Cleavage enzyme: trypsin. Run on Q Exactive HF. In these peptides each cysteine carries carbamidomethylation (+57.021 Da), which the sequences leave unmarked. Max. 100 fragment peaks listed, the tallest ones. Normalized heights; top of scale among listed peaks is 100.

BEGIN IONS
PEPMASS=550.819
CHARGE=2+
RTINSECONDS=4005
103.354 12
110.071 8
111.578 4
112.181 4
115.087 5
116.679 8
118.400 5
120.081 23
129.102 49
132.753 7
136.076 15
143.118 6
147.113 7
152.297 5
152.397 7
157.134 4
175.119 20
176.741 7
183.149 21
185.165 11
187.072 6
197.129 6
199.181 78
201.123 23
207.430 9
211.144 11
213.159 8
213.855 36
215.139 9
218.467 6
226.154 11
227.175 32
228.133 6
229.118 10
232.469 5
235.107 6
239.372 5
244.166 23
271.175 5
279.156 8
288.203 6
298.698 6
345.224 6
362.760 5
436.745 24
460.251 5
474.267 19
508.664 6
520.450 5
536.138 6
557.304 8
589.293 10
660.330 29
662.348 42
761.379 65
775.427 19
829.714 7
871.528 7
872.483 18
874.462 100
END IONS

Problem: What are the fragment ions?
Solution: 175.119 [y1 +R], 288.203 [y2 +L], 345.224 [y3 +G], 474.267 [y4 +E], 589.293 [y5 +D], 660.330 [y6 +A], 761.379 [y7 +T], 874.462 [y8 +I], 227.175 [b2 +LI], 271.175 [y2-NH3], 199.181 [a2], 187.072 [internal AD], 197.129 [internal IT-H2O], 215.139 [internal IT]

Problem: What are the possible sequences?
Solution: LIITADEGLR
Probability correct: 99%
Other possibilities: none in contention

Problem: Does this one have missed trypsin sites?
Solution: Count: 0.

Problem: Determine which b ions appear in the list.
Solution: b2.

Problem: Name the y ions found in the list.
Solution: y1, y2, y3, y4, y5, y6, y7 and y8.

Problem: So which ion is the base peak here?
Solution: m/z 874.462 represents y8, namely the last 8 residues (ITADEGLR), charge 1+.